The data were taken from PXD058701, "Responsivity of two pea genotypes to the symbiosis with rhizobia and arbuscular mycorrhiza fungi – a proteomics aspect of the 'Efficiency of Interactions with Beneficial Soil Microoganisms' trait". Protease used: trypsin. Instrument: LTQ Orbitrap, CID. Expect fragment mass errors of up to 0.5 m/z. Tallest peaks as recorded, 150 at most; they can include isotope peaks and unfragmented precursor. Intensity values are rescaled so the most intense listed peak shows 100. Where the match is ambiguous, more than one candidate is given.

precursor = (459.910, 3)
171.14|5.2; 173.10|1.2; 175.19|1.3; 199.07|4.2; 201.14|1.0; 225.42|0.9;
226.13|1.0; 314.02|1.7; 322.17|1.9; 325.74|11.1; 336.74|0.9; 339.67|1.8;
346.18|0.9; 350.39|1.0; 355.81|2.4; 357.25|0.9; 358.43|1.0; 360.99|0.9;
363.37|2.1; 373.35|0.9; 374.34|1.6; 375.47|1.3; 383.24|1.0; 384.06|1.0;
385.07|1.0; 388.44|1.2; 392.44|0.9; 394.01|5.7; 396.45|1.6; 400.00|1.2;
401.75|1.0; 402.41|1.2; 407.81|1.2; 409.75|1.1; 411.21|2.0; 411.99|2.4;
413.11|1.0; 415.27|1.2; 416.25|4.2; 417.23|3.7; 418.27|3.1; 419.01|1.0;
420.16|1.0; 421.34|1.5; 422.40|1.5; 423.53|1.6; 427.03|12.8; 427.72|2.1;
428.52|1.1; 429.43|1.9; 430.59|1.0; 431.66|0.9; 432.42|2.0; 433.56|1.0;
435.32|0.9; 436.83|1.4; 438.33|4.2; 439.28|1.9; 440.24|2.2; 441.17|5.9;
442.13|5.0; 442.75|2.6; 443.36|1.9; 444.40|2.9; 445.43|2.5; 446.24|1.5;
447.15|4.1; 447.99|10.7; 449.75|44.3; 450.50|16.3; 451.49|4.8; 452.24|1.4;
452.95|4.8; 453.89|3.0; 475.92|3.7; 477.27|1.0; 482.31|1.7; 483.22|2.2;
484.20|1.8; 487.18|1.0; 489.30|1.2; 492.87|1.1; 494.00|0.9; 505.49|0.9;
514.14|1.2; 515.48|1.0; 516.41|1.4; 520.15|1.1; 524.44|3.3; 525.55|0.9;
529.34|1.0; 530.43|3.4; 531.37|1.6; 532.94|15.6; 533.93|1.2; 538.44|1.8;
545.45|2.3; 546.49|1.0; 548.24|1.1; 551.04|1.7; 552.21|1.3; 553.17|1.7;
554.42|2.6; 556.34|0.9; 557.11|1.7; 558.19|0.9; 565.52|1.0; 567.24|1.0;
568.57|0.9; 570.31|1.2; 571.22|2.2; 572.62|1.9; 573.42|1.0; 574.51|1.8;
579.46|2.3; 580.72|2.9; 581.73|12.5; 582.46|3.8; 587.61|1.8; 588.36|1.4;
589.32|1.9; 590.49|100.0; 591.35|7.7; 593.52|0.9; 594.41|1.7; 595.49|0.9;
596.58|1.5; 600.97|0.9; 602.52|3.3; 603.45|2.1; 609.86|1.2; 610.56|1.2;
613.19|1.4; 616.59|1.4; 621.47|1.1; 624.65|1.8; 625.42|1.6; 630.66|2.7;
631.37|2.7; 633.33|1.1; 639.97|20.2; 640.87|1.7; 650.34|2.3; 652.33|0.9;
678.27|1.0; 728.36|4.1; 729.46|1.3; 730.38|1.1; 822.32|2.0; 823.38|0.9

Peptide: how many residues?
A total of 12 residues.

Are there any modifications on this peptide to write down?
Negative.

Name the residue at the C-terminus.
Arginine [R].

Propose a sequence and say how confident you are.
VVDNKGDAEKFR
Estimated probability: 99%

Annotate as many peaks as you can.
y(3) (450.50) | y(4) (579.46) | y(5) (650.34) | y(5)^2 (325.74) | y(7) (822.32) | y(8)^2 (475.92) | y(9)^2 (532.94) | y(10)^2 (590.49) | y(11)^2 (639.97) | y(11)^3 (427.03) | b(2) (199.07) | b(7) (728.36) | a(2) (171.14) | y(10)-H2O^2 or y(10)-NH3^2 (581.73) | y(3) 13C (451.49) | b(7) 13C (729.46) | y(7) 13C (823.38)

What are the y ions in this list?
y3, y4, y5, y7, y8, y9, y10 and y11.